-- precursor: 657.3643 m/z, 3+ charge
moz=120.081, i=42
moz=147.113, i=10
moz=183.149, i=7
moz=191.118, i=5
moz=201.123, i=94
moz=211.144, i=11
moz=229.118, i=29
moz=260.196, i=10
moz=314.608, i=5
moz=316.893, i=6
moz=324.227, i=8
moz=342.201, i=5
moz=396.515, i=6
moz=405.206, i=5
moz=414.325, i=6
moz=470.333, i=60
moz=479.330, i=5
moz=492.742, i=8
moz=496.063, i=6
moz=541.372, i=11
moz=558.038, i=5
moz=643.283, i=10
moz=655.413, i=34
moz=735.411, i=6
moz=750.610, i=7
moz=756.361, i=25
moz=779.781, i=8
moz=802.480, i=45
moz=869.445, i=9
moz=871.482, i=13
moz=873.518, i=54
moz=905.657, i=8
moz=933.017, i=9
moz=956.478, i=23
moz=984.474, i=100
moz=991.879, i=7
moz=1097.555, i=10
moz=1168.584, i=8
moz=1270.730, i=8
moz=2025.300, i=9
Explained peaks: 147.113 [y1 +K] | 260.196 [y2 +L] | 470.333 [y4 +PL] | 541.372 [y5 +A] | 655.413 [y6 +N] | 802.480 [y7 +F] | 873.518 [y8 +A] | 871.482 [y15 2+] | 229.118 [b2 +DI] | 342.201 [b3 +L] | 984.474 [b8] | 492.742 [b8 2+] | 1097.555 [b9 +I] | 1168.584 [b10 +A] | 201.123 [a2] | 956.478 [a8] | 183.149 [int PL-CO] | 211.144 [int PL] | 324.227 [int PLL] | 120.081 [imm(F)]
Peptide: DILNRENEIAFNAPLLK (0.99)
PTMs: none
Chemical formula: C88H144N24O27
Share of listed intensity explained: 79%
Bonds covered: 10 of 16
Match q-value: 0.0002
From protein: Alpha/beta hydrolase (THSYN_18360, A0A2K8UAZ0)
Location: 248-264
Organism: Candidatus Thiodictyon
Observed mass: 1969.071 Da

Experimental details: The sample under study is from Candidatus Thiodictyon syntrophicum str. Cad16. Experimental condition: strain: Cad16T; genome: GCA_002813775.1; material: cells from in situ dialysis bag culture; medium: autotrophic Pfennig's medium II; setting: Lake Cadagno chemocline, in situ. The digesting enzyme was trypsin. Fragmentation by HCD; spectra measured on Q Exactive.